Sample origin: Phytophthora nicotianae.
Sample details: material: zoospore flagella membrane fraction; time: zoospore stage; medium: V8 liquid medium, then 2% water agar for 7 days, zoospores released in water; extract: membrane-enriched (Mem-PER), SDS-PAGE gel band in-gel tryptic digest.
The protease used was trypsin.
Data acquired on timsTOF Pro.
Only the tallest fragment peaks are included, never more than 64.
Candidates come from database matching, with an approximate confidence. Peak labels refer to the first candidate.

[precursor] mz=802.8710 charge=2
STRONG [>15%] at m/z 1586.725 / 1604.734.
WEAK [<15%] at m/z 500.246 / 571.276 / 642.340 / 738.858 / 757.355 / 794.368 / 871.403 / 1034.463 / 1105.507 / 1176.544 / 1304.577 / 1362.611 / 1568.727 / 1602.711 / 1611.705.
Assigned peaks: y6 = 642.340, y7 +D = 757.355, y8 +N = 871.403, y9 +Y = 1034.463, y10 +A = 1105.507, y11 +A = 1176.544, y13 +GE = 1362.611, b6 = 571.276, prec-NH3²⁺ = 794.368, prec = 1604.734
Suggested sequence: EIGEAAYNDSAAHTR, 0.99
Modified residues: none | Calculated monoisotopic mass: 1603.7227 Da | Explained intensity: 85% | Bond coverage: 7 of 14 | Observed mass: 1603.727 Da